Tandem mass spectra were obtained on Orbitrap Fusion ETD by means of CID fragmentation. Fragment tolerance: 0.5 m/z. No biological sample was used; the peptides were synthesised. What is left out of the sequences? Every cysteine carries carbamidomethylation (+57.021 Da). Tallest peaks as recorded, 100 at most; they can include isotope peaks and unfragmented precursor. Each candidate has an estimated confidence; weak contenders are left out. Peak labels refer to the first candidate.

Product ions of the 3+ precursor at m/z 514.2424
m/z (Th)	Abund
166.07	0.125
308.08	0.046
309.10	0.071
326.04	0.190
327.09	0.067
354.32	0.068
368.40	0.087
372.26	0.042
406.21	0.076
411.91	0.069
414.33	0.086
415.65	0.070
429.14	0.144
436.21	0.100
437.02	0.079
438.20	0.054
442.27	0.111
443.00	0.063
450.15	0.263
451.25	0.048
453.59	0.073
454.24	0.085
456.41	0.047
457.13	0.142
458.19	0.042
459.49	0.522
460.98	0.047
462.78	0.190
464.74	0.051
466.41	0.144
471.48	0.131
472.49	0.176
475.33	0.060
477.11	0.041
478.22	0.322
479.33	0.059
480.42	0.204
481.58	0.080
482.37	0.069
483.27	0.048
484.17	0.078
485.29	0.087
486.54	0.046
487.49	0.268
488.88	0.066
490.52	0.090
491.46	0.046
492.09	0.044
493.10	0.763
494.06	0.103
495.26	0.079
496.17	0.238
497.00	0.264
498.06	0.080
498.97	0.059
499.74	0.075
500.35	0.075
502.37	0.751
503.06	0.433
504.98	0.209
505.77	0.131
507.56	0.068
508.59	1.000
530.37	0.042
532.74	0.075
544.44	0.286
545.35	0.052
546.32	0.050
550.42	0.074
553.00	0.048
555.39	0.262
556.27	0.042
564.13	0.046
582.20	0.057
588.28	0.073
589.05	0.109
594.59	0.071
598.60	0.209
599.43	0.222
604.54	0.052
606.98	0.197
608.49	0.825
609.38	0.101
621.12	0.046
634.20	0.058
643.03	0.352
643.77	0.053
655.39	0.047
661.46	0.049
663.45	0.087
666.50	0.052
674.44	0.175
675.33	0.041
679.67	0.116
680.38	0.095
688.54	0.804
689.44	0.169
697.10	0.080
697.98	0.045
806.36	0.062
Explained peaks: 166.07 -> y1, 326.04 -> y2, 368.40 -> b7^2+, 372.26 -> b4, 436.21 -> y3-H2O, 454.24 -> y3, 459.49 -> b12^3+, 466.41 -> y11^3+, 472.49 -> y7^2+, 480.42 -> b9^2+, 485.29 -> b5, 508.59 -> precursor-H2O^3+, 544.44 -> b10^2+, 582.20 -> y4, 599.43 -> b11-H2O^2+, 608.49 -> b11^2+, 688.54 -> b12^2+, 806.36 -> y6
Top hit: SGRAILHSHQQCM(ox) [confident, 99%]
Modifications: oxidation on M13; Elemental formula: C61H101N23O20S2; Monoisotopic mass: 1539.7035 Da; Precursor mass error: +1.2 ppm; Termini: one end was not made by the enzyme; Stretches of unproven order: S1-G2, R3-A4, S8-H9